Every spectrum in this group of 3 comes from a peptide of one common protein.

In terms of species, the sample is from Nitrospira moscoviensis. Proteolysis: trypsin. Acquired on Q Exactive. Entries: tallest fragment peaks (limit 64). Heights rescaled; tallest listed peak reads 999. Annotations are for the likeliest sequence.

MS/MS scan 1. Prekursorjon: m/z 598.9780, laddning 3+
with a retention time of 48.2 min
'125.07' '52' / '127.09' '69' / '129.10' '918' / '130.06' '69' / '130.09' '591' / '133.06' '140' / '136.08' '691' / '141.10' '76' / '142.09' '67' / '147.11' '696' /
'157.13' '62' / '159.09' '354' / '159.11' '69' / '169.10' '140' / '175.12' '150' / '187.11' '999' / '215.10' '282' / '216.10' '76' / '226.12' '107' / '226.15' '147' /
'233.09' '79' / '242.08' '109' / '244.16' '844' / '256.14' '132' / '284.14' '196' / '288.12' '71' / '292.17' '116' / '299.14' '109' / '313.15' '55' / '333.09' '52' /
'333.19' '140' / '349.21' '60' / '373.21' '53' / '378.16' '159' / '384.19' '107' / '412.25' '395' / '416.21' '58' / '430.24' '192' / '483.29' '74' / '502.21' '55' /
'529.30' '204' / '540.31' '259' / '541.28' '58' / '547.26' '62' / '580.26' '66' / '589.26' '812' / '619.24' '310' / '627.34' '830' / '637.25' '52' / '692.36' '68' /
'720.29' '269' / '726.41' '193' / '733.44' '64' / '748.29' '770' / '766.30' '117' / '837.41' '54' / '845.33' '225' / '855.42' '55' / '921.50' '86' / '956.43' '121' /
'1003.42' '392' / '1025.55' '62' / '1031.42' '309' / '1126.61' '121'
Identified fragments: 147.11 -> y1 +K; 244.16 -> y2 +P; 412.25 -> y4 +PA; 483.29 -> y5 +A; 540.31 -> y6 +G; 627.34 -> y7 +S; 726.41 -> y8 +V; 1025.55 -> y11 +EGI; 1126.61 -> y12 +T; 215.10 -> b2 +DV; 378.16 -> b3 +Y; 956.43 -> b8; 129.10 -> y1-H2O; 130.09 -> y1-NH3; 226.15 -> y2-H2O; 187.11 -> a2; 141.10 -> AP-CO internal; 169.10 -> AP internal; 216.10 -> SGA internal; 226.12 -> GAP internal; 288.12 -> TEG internal; 292.17 -> YK internal; 313.15 -> SGAP internal; 416.21 -> KTEG internal; 136.08 -> imm Y
Candidates:
* DVYYKTEGIVSGAPAPK: 99%

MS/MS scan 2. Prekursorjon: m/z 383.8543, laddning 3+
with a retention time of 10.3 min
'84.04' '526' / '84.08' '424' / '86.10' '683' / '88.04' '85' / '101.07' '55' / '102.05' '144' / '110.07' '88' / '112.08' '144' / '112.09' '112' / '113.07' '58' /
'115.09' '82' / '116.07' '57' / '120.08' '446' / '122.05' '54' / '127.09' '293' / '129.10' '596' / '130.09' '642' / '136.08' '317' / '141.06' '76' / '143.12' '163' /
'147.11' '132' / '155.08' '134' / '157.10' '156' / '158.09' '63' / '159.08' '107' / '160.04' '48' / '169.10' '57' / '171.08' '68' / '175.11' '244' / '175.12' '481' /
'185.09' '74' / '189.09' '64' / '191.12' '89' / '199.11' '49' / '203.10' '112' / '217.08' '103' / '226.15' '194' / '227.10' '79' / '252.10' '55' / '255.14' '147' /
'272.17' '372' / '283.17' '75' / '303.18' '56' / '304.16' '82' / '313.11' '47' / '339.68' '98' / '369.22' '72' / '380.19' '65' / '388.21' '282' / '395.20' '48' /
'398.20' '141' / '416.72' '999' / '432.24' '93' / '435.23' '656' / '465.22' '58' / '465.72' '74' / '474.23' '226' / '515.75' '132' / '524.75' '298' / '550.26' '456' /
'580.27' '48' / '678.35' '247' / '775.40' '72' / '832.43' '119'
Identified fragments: 175.12 -> y1 +R; 272.17 -> y2 +P; 435.23 -> y3 +Y; 550.26 -> y4 +D; 678.35 -> y5 +K; 339.68 -> y5++; 775.40 -> y6 +P; 388.21 -> y6++; 832.43 -> y7 +G; 416.72 -> y7++; 474.23 -> y8++ +D; 524.75 -> y9++ +T; 203.10 -> b2 +TT; 158.09 -> y1-NH3; 255.14 -> y2-NH3; 465.22 -> y8-H2O++; 465.72 -> y8-NH3++; 515.75 -> y9-H2O++; 185.09 -> b2-H2O; 175.11 -> a2; 127.09 -> GP-CO internal; 155.08 -> GP internal; 189.09 -> TD-CO internal; 217.08 -> TD internal; 226.15 -> PK internal; 283.17 -> GPK internal; 398.20 -> DGPK internal; 84.08 -> imm K-NH3; 88.04 -> imm D; 112.09 -> imm R-NH3; 136.08 -> imm Y
Candidates:
* TTDGPKDYPR: 99%

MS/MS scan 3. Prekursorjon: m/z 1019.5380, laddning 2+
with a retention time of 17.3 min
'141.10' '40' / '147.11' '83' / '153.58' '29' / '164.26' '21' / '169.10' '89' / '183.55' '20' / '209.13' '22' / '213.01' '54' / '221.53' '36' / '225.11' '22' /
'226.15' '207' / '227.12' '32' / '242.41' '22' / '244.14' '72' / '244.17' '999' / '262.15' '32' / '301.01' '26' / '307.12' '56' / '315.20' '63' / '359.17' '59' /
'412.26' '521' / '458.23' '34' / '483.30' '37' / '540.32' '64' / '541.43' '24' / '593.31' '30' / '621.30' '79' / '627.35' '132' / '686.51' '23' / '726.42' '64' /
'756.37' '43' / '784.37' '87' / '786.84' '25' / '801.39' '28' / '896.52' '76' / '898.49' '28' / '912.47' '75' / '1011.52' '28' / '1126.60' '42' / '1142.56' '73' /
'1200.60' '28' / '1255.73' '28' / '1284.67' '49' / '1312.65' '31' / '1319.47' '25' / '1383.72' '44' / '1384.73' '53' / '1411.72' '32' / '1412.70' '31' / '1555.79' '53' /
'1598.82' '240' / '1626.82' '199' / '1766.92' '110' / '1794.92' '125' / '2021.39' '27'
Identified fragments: 147.11 -> y1 +K; 244.17 -> y2 +P; 315.20 -> y3 +A; 412.26 -> y4 +P; 483.30 -> y5 +A; 540.32 -> y6 +G; 627.35 -> y7 +S; 726.42 -> y8 +V; 896.52 -> y10 +GI; 1126.60 -> y12 +TE; 244.14 -> b2 +SR; 359.17 -> b3 +D; 458.23 -> b4 +V; 621.30 -> b5 +Y; 784.37 -> b6 +Y; 912.47 -> b7 +K; 1142.56 -> b9 +TE; 1312.65 -> b11 +GI; 1411.72 -> b12 +V; 1555.79 -> b14 +SG; 1626.82 -> b15 +A; 1794.92 -> b17 +PA; 226.15 -> y2-H2O; 227.12 -> b2-NH3; 593.31 -> a5; 756.37 -> a6; 1598.82 -> a15; 1766.92 -> a17; 141.10 -> AP-CO internal; 169.10 -> AP internal
Candidates:
* SRDVYYKTEGIVSGAPAPK: 99%

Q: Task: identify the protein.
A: Cytochrome ubiquinol oxidase subunit I (NITMOv2_3643, A0A0K2GGF2).

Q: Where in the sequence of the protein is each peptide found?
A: SRDVYYKTEGIVSGAPAPK (51-69), DVYYKTEGIVSGAPAPK (53-69), TTDGPKDYPR (70-79).

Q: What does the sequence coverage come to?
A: Of the 634 residues in the protein, the peptides cover 29, or 5%.